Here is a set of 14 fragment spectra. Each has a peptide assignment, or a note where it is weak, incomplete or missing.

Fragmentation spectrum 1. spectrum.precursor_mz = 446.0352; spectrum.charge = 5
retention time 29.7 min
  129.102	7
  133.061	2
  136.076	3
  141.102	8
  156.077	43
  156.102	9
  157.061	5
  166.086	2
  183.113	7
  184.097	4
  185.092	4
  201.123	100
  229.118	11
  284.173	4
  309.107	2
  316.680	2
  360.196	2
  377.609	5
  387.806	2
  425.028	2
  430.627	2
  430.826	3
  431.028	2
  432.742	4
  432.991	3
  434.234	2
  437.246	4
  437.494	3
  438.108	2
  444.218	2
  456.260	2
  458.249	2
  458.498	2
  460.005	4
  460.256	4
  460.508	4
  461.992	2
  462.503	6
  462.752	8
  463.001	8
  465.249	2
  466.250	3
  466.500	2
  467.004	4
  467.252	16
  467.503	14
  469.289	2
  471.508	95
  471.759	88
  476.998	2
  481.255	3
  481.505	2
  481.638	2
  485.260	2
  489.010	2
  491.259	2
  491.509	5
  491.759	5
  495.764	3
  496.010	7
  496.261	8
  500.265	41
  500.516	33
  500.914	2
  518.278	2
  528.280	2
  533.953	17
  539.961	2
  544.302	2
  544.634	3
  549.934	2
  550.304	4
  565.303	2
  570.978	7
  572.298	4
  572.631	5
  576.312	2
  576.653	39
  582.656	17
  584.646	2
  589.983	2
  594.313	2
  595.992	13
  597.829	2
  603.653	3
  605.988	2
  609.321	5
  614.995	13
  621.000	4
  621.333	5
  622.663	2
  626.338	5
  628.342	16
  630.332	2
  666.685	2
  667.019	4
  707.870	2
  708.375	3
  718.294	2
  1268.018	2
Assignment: DIDPSRKYGNLRQQRDKH
Confidence: 0.99
Other possibilities: none found
Formula: C93H152N34O30
Error: -0.8 ppm
Intensity explained: 25%
Organism: Trichoplusia ni
Residues whose order the peaks leave open: D1-I2, S5-K7, N10-R12, Q13-D16
Peak labels: 156.08: y1; 284.17: y2; 597.83: y9++; 626.34: y10++; 707.87: y11++; 595.99: y14+++; 628.34: y15+++; 666.69: y16+++; 229.12: b2; 708.38: b12++; 201.12: a2; 469.29: int. PSRK; 136.08: Imm-Y; 667.02: y16+++ isotope

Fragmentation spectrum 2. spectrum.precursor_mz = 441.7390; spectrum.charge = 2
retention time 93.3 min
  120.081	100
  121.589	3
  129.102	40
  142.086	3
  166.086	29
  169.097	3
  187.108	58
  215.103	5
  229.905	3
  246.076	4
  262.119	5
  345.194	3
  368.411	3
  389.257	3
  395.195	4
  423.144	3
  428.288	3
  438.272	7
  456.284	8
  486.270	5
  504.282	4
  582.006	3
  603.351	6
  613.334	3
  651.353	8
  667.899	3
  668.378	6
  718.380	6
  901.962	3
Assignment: DVKIFNF
Confidence: 0.80
Other possibilities: none found
Peak labels: 166.09: y1; 668.38: y5; 215.10: b2; 456.28: b4; 603.35: b5; 262.12: y2-H2O; 651.35: y5-NH3; 438.27: b4-H2O; 187.11: a2; 428.29: a4; 389.26: int. KIF; 120.08: Imm-F

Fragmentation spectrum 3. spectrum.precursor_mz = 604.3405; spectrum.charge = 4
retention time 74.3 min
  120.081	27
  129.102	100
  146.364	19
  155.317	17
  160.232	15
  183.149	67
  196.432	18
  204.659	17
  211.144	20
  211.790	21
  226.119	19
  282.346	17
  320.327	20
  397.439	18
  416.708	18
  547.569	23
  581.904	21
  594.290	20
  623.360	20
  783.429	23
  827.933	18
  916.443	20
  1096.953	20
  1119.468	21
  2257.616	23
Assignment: PLQLTKPAPQFKTTAVVNGEFK
Confidence: 0.60
Other possibilities: none found
Peak labels: 594.29: y5; 783.43: y14++; 211.14: b2; 129.10: y1-H2O; 183.15: a2; 120.08: Imm-F

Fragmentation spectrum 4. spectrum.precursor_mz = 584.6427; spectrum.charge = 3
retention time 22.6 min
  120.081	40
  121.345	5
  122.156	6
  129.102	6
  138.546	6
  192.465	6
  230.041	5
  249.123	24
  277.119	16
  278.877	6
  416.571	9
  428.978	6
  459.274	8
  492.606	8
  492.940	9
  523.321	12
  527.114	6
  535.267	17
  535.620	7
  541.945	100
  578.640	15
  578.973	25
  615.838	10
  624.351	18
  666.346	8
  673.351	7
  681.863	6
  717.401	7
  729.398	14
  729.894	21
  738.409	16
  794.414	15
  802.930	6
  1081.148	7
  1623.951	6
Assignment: no reliable match

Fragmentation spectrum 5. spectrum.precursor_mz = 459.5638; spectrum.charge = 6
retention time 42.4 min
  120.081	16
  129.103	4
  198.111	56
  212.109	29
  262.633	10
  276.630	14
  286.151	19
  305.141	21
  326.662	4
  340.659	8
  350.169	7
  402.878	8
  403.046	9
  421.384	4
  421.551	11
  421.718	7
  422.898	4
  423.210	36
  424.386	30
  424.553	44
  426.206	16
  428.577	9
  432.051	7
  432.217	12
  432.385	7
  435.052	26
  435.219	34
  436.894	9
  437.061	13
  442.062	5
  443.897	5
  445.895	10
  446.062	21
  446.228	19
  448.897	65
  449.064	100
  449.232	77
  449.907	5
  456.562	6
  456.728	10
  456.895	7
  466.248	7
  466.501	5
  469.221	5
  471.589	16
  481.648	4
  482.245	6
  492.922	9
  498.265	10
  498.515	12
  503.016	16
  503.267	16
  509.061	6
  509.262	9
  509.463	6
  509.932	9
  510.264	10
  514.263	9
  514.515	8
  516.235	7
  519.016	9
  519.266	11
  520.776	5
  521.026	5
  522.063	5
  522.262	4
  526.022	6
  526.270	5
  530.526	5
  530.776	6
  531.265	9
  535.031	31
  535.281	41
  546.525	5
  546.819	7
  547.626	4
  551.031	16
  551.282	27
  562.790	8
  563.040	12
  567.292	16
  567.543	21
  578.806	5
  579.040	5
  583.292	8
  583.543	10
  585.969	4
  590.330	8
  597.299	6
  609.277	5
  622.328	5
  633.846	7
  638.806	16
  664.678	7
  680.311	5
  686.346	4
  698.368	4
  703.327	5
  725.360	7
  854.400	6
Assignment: unknown

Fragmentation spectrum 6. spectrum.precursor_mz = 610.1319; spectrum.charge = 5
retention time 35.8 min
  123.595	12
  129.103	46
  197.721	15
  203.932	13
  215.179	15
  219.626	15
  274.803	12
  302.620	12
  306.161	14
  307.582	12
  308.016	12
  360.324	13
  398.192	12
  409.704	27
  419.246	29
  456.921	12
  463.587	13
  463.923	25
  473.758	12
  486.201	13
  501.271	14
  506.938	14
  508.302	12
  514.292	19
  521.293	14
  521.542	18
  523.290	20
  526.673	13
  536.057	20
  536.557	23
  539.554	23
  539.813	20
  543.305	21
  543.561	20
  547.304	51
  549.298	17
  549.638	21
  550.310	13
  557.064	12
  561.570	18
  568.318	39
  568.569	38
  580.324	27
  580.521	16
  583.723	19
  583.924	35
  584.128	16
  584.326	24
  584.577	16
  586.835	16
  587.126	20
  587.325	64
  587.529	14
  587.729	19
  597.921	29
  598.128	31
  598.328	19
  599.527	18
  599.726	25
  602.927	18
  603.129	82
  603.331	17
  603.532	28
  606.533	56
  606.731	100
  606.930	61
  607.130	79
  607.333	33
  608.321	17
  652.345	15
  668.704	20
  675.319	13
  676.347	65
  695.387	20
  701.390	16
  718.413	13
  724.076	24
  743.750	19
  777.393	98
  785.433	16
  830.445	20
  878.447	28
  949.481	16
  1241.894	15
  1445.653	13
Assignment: unknown

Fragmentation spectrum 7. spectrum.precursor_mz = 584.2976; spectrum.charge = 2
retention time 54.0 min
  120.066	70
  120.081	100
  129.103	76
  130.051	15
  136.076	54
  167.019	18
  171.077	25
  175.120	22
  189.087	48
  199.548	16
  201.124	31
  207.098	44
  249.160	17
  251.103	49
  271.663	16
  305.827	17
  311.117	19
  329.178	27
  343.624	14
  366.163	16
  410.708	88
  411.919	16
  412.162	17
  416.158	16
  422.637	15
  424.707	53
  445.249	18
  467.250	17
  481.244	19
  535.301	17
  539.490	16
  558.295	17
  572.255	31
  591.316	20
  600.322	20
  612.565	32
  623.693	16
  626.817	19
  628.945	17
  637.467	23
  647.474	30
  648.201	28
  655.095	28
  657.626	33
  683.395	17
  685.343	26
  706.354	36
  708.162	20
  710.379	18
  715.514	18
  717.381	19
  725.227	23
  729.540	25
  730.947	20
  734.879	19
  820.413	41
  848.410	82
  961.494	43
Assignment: DYHRLYLST
Confidence: 0.90
Other possibilities: none found
Formula: C53H78N14O16
Error: +7.4 ppm
Intensity explained: 35%
Organism: Trichoplusia ni
Residues whose order the peaks leave open: D1-Y2
Peak labels: 120.07: y1; 207.10: y2; 445.25: y7++; 416.16: b3; 572.26: b4; 685.34: b5; 848.41: b6; 424.71: b6++; 961.49: b7; 481.24: b7++; 189.09: y2-H2O; 251.10: a2; 820.41: a6; 136.08: Imm-Y

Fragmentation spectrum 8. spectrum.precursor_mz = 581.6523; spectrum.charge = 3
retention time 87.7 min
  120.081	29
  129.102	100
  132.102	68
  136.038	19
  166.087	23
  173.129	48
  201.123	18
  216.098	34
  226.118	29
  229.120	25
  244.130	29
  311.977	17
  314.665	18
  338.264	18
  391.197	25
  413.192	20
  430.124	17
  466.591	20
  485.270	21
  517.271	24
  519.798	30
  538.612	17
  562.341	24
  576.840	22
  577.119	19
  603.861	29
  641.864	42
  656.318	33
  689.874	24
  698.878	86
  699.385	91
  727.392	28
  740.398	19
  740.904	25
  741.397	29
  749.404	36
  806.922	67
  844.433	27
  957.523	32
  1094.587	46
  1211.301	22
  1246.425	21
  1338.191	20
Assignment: DKFQHILRIMNTNI
Confidence: 0.98
Other possibilities: none found
Formula: C77H127N23O21S
Error: +3.0 ppm
Intensity explained: 53%
Organism: Trichoplusia ni
Residues whose order the peaks leave open: D1-K2, Q4-H5, I6-R8, I9-M10
Peak labels: 132.10: y1; 244.13: b2; 391.20: b3; 656.32: b5; 519.80: b8++; 641.86: b10++; 698.88: b11++; 749.40: b12++; 229.12: y2-NH3; 844.43: y7-NH3; 957.52: y8-NH3; 741.40: y12-H2O++; 226.12: b2-H2O; 689.87: b11-H2O++; 740.40: b12-H2O++; 740.90: b12-NH3++; 216.10: int. NT; 413.19: int. FQH; 120.08: Imm-F; 699.39: b11++ isotope

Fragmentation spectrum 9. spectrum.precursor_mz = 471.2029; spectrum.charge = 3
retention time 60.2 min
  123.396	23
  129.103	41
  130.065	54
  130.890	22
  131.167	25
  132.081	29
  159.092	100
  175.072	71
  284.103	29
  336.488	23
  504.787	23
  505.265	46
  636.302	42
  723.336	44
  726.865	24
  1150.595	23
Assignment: DSWNWSMDDKK
Confidence: 0.90
Other possibilities: none found
Formula: C61H86N16O21S
Error: -0.4 ppm
Intensity explained: 56%
Organism: Trichoplusia ni
Residues whose order the peaks leave open: D1-W5, D8-K11
Peak labels: 505.27: y4; 636.30: y5; 723.34: y6; 129.10: y1-H2O; 175.07: a2; 159.09: Imm-W

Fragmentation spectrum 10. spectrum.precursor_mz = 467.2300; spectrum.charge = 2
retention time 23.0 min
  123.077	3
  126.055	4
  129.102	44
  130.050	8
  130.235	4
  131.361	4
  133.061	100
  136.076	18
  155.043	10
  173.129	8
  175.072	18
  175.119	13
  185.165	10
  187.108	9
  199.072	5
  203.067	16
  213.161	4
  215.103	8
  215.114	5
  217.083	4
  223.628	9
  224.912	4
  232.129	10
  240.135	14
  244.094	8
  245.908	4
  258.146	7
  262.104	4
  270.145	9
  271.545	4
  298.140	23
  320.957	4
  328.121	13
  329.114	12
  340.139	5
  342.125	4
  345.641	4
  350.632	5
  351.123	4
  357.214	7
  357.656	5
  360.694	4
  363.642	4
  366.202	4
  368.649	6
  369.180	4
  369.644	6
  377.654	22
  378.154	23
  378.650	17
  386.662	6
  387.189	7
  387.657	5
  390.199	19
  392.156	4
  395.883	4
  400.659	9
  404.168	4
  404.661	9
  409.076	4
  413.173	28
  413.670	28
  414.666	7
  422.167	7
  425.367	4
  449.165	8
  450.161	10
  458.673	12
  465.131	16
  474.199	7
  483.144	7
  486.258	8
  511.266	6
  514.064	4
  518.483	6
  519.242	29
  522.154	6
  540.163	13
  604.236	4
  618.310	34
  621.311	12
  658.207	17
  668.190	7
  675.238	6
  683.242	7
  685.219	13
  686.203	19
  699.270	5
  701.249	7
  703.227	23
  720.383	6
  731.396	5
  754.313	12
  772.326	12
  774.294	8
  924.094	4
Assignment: DSLVEKEN
Confidence: 0.98
Other possibilities: none found
Formula: C38H64N10O17
Error: +0.4 ppm
Intensity explained: 28%
Organism: Trichoplusia ni
Residues whose order the peaks leave open: D1-S2
Peak labels: 133.06: y1; 262.10: y2; 390.20: y3; 519.24: y4; 618.31: y5; 731.40: y6; 366.20: y6++; 203.07: b2; 244.09: y2-H2O; 298.14: b3-H2O; 175.07: a2; 357.21: int. VEK; 369.18: int. EKE-H2O; 387.19: int. EKE; 486.26: int. VEKE

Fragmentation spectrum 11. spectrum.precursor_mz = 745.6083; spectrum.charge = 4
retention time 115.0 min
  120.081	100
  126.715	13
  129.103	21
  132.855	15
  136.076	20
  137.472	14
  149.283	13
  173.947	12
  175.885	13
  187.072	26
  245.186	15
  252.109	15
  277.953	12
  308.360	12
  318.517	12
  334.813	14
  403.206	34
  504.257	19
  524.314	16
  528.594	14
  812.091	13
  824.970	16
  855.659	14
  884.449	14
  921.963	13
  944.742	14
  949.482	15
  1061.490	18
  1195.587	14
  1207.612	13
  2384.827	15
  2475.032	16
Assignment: no confident match

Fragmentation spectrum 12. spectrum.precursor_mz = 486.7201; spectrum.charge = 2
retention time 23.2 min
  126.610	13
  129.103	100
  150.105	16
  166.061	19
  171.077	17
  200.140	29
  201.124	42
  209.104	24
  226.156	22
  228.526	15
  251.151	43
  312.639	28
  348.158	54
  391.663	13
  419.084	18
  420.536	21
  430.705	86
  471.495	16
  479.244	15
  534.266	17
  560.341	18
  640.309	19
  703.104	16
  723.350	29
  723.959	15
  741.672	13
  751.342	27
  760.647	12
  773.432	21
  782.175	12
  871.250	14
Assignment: unidentified

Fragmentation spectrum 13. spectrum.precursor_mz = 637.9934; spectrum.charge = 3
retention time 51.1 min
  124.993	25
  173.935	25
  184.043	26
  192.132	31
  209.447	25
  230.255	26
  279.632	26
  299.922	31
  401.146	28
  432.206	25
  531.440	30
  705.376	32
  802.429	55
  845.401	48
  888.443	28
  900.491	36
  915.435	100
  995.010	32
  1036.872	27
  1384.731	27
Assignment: no confident match

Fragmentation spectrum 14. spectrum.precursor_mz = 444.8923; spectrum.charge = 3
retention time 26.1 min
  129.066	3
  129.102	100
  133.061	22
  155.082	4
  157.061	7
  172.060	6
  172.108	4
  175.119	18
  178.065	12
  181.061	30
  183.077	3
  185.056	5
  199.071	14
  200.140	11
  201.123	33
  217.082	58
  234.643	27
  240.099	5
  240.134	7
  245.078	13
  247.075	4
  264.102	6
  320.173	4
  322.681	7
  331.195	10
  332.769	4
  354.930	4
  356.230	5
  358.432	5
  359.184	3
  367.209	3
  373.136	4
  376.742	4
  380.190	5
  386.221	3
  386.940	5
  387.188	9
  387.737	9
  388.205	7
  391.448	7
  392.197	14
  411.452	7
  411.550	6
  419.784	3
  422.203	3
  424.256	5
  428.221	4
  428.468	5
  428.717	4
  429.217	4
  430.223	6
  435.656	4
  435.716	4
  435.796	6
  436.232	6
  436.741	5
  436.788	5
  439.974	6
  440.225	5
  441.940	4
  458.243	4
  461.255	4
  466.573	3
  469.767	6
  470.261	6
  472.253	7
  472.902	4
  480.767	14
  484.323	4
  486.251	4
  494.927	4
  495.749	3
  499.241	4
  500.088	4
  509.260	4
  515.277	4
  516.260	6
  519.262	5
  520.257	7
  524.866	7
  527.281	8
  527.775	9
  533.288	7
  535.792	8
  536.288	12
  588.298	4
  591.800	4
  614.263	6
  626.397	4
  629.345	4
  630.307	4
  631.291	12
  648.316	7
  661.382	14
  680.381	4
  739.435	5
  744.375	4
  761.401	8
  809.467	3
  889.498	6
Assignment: DEQAKIQQKMN
Confidence: 0.99
Other possibilities: none found
Formula: C54H93N17O20S
Error: +3.5 ppm
Intensity explained: 26%
Organism: Trichoplusia ni
Residues whose order the peaks leave open: D1-E2
Peak labels: 133.06: y1; 264.10: y2; 392.20: y3; 520.26: y4; 648.32: y5; 761.40: y6; 889.50: y7; 480.77: y8++; 245.08: b2; 373.14: b3; 247.08: y2-NH3; 631.29: y5-NH3; 744.38: y6-NH3; 436.74: y7-NH3++; 472.25: y8-NH3++; 536.29: y9-NH3++; 591.80: b10-H2O++; 217.08: a2; 388.21: int. QKM; 516.26: int. QQKM

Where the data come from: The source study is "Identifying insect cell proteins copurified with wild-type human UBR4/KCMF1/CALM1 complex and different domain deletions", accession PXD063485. This one is from Trichoplusia ni. Sample details: strain: High Five cells; material: purified recombinant human UBR4/KCMF1/CALM1 complex with copurified insect proteins; extract: HisTrap affinity and size-exclusion purification. Proteins were subjected to digestion with Asp-N. Peptides were fragmented with HCD and the spectra were recorded on Orbitrap Exploris 480.